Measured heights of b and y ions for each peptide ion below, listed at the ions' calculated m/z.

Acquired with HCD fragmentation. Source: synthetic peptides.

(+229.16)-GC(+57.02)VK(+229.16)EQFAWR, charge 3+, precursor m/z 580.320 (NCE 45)
175.119	100	y1
287.192	16	b1
361.198	13	y2
432.235	15	y3
447.222	44	b2
452.278	38	b4++
516.799	52	b5++
546.291	25	b3
579.304	14	y4
580.829	71	b6++
597.335	6	y7++
646.869	2	y8++
654.363	19	b7++
689.881	7	b8++
707.362	27	y5
726.885	3	y9++
836.405	15	y6
1193.663	5	y7

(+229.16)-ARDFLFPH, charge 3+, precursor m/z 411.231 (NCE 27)
156.077	19	y1
229.158	2	b2++
253.130	13	y2
286.671	10	b3++
360.206	8	b4++
400.198	2	y3
416.748	42	b5++
490.282	100	b6++
513.282	1	y4
538.808	15	b7++
832.488	3	b5
979.556	2	b6

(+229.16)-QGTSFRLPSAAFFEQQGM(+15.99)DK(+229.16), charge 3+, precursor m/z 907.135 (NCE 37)
120.081	23	F immonium
358.229	29	b1
376.276	100	y1
415.250	6	b2
453.753	26	b6++
491.303	30	y2
510.295	4	b7++
516.298	8	b3
558.822	3	b8++
602.338	6	b9++
603.330	13	b4
637.856	14	b10++
673.375	34	b11++
695.360	15	y4
746.909	41	b12++
750.398	7	b5
820.443	23	b13++
823.418	5	y5
884.965	49	b14++
906.500	17	b6
948.994	24	b15++
951.477	4	y6
1013.023	14	b16++
1019.584	4	b7
1041.534	8	b17++
1080.519	2	y7
1227.588	2	y8
1274.705	3	b10
1345.743	4	b11
1492.811	3	b12
1768.922	2	b14

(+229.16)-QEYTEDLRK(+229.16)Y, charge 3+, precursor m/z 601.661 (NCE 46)
182.081	4	y1
348.224	5	y3++
358.229	58	b1
404.766	91	y4++
462.279	3	y5++
487.271	100	b2
526.801	2	y6++
539.339	60	y2
650.335	29	b3
658.856	2	y8++
695.440	2	y3
723.377	7	y9++
751.382	17	b4
808.524	10	y4
880.425	11	b5
995.452	30	b6
1108.536	5	b7
1153.641	3	y7
1316.705	2	y8
1445.747	3	y9

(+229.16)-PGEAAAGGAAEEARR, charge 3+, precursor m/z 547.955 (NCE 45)
175.119	87	y1
201.632	15	y3++
266.154	8	y4++
330.675	2	y5++
331.220	2	y2
366.193	6	y6++
384.244	21	b2
401.712	3	y7++
402.257	9	y3
430.223	4	y8++
458.733	5	y9++
494.252	5	y10++
513.287	100	b3
529.771	3	y11++
531.300	5	y4
565.289	6	y12++
584.324	99	b4
655.361	65	b5
658.321	3	y14++
660.342	5	y5
726.398	8	b6
731.379	4	y6
734.373	3	b14++
783.420	9	b7
802.417	1	y7
840.441	16	b8
859.438	2	y8
911.478	5	b9
916.460	5	y9
982.516	2	b10
987.497	3	y10
1058.534	2	y11

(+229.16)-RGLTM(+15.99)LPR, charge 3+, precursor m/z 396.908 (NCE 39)
136.589	4	y2++
175.119	79	y1
193.132	3	y3++
193.639	27	b1++
222.150	24	b2++
272.172	100	y2
278.692	5	b3++
329.216	32	b4++
385.256	50	y3
402.734	15	b5++
459.276	2	b6++
532.291	4	y4
556.377	2	b3
633.339	2	y5
657.424	3	b4
804.460	1	b5

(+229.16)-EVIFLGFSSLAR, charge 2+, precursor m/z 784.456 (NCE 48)
175.119	46	y1
246.156	7	y2
359.213	100	b1
458.281	62	b2
533.304	6	y5
571.365	46	b3
680.373	2	y6
718.434	32	b4
737.394	5	y7
831.518	7	b5
850.478	4	y8
888.539	12	b6
997.547	4	y9
1110.631	3	y10
1209.699	3	y11

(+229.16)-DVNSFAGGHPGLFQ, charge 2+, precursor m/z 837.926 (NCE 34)
147.076	21	y1
294.145	41	y2
345.197	37	b1
407.229	3	y3
442.225	2	y9++
444.266	15	b2
464.250	4	y4
557.778	71	b9++
561.303	100	y5
606.304	14	b10++
634.815	77	b11++
645.341	25	b4
691.357	54	b12++
698.362	6	y6
755.383	2	y7
764.891	22	b13++
792.409	27	b5
812.405	3	y8
863.446	29	b6
883.442	4	y9
920.468	26	b7
977.489	97	b8
1114.548	51	b9
1117.542	2	y11

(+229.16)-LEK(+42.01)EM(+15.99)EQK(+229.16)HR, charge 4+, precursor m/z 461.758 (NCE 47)
156.593	5	y2++
175.119	100	y1
312.178	21	y2
335.222	14	y3++
343.254	84	b1
399.251	23	y4++
463.772	23	y5++
472.297	71	b2
537.290	4	y6++
642.402	23	b3
669.436	3	y3
771.445	12	b4
835.453	4	b9++
918.480	3	b5